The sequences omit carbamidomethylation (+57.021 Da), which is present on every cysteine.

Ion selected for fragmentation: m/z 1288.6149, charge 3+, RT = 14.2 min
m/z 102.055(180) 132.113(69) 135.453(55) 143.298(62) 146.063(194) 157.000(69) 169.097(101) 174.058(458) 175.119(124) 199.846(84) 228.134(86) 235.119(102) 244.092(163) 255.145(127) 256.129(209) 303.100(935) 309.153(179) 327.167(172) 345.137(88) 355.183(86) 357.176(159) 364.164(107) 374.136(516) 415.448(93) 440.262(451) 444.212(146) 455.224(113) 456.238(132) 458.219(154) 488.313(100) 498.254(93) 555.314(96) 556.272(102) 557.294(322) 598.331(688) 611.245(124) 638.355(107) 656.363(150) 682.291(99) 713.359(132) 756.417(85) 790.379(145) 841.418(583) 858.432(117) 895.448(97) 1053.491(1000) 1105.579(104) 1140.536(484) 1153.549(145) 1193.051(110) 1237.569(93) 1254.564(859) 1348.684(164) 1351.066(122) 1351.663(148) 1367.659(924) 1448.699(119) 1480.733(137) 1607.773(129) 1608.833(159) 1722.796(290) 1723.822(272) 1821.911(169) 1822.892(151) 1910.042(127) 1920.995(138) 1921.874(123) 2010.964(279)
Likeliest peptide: [Acetyl]-MEAPASAQTPHPHEPISFGIDQILNSPDQDSAPAPR
Certainty: 0.90
Molecular formula: C167H255N47O57S
Calculated mass: 3862.8221 Da
Error: +0.2 ppm
Matched intensity: 66%
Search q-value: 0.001
Measured neutral mass: 3862.823 Da
Residues the ladder does not order: P4-I20, D21-Q22, P27-D28, S31-A32, P33-P35
Peak assignments:
imm(E)	102.055
a1	146.063
int AP	169.097
b1	174.058
y1	175.119
int LN	228.134
int PH	235.119
int DQ	244.092
y2-NH3	255.145
int PAS	256.129
b2	303.100
int QTP-H2O	309.153
int QTP	327.167
y7(2+)	357.176
b3	374.136
y4	440.262
int PASAQ	455.224
int PASAQT	556.272
y6	598.331
b6-H2O	611.245
b7-H2O	682.291
y7	713.359
y8	841.418
y10	1053.491
y11	1140.536
y12	1254.564
y13	1367.659
y14	1480.733
y16	1723.822

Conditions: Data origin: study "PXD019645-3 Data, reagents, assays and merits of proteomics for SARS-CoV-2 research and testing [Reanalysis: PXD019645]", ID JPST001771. Sample details: material: cells. Protease for the digest: trypsin. Note that the instrument was Orbitrap Fusion Lumos.